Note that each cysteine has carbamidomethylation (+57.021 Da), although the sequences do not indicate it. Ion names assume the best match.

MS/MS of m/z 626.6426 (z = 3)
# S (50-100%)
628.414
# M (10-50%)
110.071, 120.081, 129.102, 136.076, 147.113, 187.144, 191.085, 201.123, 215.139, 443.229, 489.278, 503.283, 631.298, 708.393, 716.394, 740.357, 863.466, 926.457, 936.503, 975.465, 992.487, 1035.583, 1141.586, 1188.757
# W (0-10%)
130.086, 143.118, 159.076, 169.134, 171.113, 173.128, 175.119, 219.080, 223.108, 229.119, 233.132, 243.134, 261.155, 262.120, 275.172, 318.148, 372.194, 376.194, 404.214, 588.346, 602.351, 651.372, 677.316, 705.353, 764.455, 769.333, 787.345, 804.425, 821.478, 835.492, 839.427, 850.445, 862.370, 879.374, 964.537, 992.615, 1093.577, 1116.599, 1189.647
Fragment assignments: [(120.081, "F immonium"), (129.102, "y(1)-18"), (130.086, "y(1)-17"), (147.113, "y(1)"), (187.144, "a(2)"), (201.123, "y(2)-17"), (215.139, "b(2)"), (275.172, "y(3)"), (404.214, "y(4)"), (503.283, "y(5)"), (602.351, "y(6)"), (716.394, "y(7)"), (769.333, "b(7)-18"), (787.345, "b(7)"), (863.466, "y(8)")]
Best hit: TLEEGQEVEFNVVEGAK [very strong, 99%]
Calculated mass: 1876.9054 Da; Precursor error: +0.3 ppm; Share of listed intensity explained: 25%; Backbone bonds with an ion: 9 of 16

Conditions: The digestion used trypsin. Recorded on Orbitrap Exploris 480.